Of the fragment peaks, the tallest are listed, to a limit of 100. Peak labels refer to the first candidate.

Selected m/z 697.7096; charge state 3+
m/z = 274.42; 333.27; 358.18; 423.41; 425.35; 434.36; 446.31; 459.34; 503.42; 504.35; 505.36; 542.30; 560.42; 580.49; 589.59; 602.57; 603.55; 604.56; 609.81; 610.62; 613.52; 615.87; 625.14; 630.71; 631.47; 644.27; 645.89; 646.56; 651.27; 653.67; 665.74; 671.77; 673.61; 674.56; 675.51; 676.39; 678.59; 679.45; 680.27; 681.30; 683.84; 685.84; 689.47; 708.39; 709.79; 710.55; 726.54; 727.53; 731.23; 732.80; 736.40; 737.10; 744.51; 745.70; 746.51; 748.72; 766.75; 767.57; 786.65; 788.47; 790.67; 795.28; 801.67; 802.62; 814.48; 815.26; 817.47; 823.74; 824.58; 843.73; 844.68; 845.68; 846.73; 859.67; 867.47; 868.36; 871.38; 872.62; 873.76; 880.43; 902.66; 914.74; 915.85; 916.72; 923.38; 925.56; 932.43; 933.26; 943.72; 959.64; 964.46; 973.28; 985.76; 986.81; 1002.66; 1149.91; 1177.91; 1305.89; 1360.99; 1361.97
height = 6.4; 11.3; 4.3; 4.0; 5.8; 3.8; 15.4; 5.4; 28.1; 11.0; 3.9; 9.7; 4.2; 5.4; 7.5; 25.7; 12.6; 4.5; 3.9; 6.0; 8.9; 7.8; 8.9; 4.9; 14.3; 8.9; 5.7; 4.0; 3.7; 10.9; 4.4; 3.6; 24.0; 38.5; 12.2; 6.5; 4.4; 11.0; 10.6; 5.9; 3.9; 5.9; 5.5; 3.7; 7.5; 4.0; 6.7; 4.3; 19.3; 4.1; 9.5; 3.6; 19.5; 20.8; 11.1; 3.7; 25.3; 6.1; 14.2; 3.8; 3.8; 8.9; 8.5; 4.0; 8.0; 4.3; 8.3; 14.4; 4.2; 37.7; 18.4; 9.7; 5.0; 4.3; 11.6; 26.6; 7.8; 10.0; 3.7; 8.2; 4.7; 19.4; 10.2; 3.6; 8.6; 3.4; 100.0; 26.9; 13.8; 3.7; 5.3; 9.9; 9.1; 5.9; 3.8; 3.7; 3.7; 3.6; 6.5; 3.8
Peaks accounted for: 932.43 y19²⁺ | 674.56 y14²⁺ | 843.73 y8 | 503.42 y4 | 602.57 y5 | 766.75 y16²⁺ | 673.61 y6 | 745.70 b16²⁺ | 744.51 b7 | 914.74 y9 | 731.23 y15²⁺ | 844.68 y8 M+1 | 446.31 y3 | 823.74 b18²⁺ | 631.47 b6 | 786.65 y7 | 943.72 b10 | 603.55 y5 M+1 | 333.27 y2 | 504.35 y4 M+1 | 653.67 b14²⁺ | 915.85 y9 M+1 | 872.62 b9 | 973.28 b20²⁺ | 985.76 y10 | 613.52 b6-H2O | 795.28 b17²⁺ | 625.14 b13²⁺ | 923.38 y19-H2O²⁺ | 801.67 b8 | 880.43 b19²⁺ | 589.59 b12²⁺ | 726.54 b7-H2O | 610.62 y12²⁺ | 986.81 y10 M+1 | 459.34 b4 | 560.42 b5 | 802.62 b8 M+1 | 873.76 b9 M+1 | 1305.89 b14
Candidate sequences:
- DIETTALGAAYAAGLAVGLWK | 99%
Mods: none; Molecular formula: C96H151N23O29; Theoretical neutral mass: 2090.1048 Da; Explained intensity: 62%; Cleavages seen: 18 of 20; Neutral mass: 2090.107 Da; Order taken from the database: D1-I2, E3-T4

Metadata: The sample was obtained from Selaginella moellendorffii. Experimental condition: run type: fraction series; material: green tissue; extract: native protein extract, size exclusion chromatography; fraction: SEC fraction 20. Digested with trypsin. Instrument | Orbitrap Fusion Lumos. MS2 resolution: low (0.5 m/z tolerance).